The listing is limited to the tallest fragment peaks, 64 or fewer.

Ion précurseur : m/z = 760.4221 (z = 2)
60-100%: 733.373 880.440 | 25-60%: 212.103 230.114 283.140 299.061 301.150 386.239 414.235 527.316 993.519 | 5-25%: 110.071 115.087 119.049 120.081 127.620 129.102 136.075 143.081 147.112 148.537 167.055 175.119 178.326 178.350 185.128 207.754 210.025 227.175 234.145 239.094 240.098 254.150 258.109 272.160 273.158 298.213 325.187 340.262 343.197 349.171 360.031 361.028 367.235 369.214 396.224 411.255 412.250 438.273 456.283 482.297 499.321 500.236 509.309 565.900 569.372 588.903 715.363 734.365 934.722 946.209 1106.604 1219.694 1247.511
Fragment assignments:
733.373: y7
880.440: y8
414.235: b5
283.140: b4-H2O
230.114: b3
301.150: b4
212.103: b3-H2O
993.519: y9
386.239: a5
527.316: b6
272.160: int SAL
1106.604: y10
343.197: int ASAL
396.224: b5-H2O
234.145: y2
349.171: y3
143.081: b2
227.175: int LL
509.309: b6-H2O
500.236: int PSSID
129.102: y1-H2O
298.213: int ALL
254.150: int SAL-H2O
185.128: int AL
1219.694: y11
715.363: y7-H2O
120.081: Imm-F
147.112: y1
499.321: a6
340.262: int LLL
273.158: a4
115.087: a2
Match: AASALLLFPSSIDSK [0.99]
Chemical formula: C69H114N16O22
Theoretical neutral mass: 1518.8294 Da
Share of listed intensity explained: 67%
Bond coverage: 10 of 14
From protein: FA complementation group F L homeolog isoform X1 (fancf.L, A0A1L8F8Q2)
Location: 143-157
Residues whose order the peaks leave open: P9-I12

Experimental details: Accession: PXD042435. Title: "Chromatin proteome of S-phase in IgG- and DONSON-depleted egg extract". This sample is of Xenopus laevis origin. Sample details: material: egg extract replicating chromatin; fraction: band 10. Proteins were digested with trypsin. For these measurements the instrument was Orbitrap Fusion Lumos.